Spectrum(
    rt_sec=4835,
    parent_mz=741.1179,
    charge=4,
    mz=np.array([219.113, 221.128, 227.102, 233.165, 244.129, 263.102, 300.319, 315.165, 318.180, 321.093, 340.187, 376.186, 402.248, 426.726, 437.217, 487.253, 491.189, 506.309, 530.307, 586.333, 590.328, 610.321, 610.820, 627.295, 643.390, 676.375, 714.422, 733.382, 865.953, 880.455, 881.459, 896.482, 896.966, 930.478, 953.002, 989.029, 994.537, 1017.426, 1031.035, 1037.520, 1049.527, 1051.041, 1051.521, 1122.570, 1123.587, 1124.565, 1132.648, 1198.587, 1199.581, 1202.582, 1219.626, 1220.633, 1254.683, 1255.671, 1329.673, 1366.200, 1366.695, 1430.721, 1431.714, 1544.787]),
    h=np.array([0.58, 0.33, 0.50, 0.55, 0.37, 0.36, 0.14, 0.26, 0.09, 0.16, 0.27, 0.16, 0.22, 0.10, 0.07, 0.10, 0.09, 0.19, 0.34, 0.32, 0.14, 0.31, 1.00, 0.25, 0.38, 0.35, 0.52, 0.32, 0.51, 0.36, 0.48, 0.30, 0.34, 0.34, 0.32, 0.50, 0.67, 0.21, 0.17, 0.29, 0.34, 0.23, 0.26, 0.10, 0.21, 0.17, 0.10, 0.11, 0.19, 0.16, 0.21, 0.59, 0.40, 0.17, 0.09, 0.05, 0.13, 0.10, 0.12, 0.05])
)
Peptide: NKEGDTAWDLTPERSDVWFALQLNR - 90%
Monoisotopic mass: 2960.4417 Da; Precursor error: +0.3 ppm; Share of listed intensity explained: 14%; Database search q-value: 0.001; Source protein: Histone-lysine N-methyltransferase EHMT2 (Ehmt2, Q9Z148); Observed mass: 2960.442 Da; Residues the ladder does not order: N1-A7, W8-D9, L10-T11, P12-F19, L23-R25
Ions assigned: 402.248 [y3] | 530.307 [y4] | 643.390 [y5] | 714.422 [y6] | 865.953 [y14^2] | 1123.587 [y18^2] | 1017.426 [b9]

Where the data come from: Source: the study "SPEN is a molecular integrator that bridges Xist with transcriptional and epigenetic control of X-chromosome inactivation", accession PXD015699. Organism: Mus musculus. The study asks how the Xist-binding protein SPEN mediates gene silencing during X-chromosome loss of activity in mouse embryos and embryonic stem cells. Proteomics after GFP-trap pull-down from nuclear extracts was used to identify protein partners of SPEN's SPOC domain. The sample: material: nuclear extract; extract: GFP-trap immunoprecipitate. Enzymatic digestion was performed using trypsin. Mass spectrometer Q Exactive HF-X, fragmentation HCD.